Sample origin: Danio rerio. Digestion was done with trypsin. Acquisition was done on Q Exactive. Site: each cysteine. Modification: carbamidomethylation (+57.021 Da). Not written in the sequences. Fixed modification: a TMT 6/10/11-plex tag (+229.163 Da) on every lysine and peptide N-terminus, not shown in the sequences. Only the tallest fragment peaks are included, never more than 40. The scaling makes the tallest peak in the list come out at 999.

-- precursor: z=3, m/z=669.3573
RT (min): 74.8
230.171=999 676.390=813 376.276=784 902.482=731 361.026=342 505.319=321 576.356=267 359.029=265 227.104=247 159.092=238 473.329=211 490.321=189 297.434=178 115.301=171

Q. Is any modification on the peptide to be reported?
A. None.

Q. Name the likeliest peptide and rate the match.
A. FLGEPEVWDQAEK
Certainty: 0.99

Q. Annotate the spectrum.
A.
m/z 230.171: tag ion
m/z 676.390: b4
m/z 376.276: y1
m/z 902.482: b6
m/z 505.319: y2
m/z 576.356: y3
m/z 227.104: int. EP
m/z 159.092: immonium W
m/z 490.321: b2

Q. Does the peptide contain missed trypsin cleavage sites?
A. No missed sites.